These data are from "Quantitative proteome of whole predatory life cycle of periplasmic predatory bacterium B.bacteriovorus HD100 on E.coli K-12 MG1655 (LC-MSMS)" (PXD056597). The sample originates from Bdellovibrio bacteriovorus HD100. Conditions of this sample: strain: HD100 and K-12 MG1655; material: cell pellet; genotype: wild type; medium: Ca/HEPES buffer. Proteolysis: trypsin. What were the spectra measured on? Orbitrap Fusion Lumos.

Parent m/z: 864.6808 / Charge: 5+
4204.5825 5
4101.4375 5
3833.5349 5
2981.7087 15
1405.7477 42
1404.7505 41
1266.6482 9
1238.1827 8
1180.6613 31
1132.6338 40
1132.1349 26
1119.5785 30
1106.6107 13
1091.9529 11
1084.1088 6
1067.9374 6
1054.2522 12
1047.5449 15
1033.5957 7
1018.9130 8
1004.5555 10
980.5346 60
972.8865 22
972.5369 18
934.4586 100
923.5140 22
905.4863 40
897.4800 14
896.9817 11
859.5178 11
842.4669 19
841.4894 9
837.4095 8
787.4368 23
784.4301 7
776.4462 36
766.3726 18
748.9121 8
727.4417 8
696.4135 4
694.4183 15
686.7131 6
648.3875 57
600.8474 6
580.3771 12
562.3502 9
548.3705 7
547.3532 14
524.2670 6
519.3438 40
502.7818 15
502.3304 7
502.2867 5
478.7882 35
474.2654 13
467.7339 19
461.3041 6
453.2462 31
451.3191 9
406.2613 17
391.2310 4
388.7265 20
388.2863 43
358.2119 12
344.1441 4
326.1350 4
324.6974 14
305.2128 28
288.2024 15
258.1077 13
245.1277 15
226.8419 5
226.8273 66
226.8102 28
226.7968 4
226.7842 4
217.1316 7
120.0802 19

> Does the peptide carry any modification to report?
Yes, it carries a TMTpro tag on the N-terminus, a TMTpro tag on K10 and a TMTpro tag on K17.

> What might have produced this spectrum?
[TMTpro]-TLEQEVDFFK[TMTpro]NPPTVEK[TMTpro]PFIIPAYEGEIR 0.99

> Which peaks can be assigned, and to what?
{"120.0802": "imm(F)", "217.1316": "internal-PF-28", "245.1277": "internal-PF", "258.1077": "internal-EQ", "288.2024": "y2", "305.2128": "whole tag", "326.1350": "internal-EVD-18", "344.1441": "internal-EVD", "358.2119": "internal-PFI", "406.2613": "b1", "467.7339": "y8^2", "474.2654": "y4", "519.3438": "b2", "524.2670": "internal-PPTVE", "547.3532": "internal-K[TMTpro]N", "562.3502": "internal-EK[TMTpro]", "580.3771": "internal-FK[TMTpro]", "648.3875": "b3", "694.4183": "internal-FK[TMTpro]N", "727.4417": "internal-FFK[TMTpro]", "766.3726": "y6", "776.4462": "b4", "787.4368": "y18^3", "837.4095": "y7", "841.4894": "internal-FFK[TMTpro]N", "842.4669": "internal-DFFK[TMTpro]", "859.5178": "internal-PTVEK[TMTpro]", "905.4863": "b5", "923.5140": "b10^2", "934.4586": "y8", "980.5346": "b11^2", "1004.5555": "b6", "1047.5449": "y9", "1119.5785": "b7", "1132.1349": "y17^2", "1132.6338": "y17^2 isotope", "1180.6613": "y18^2", "1266.6482": "b8", "1404.7505": "y12", "1405.7477": "y12 isotope"}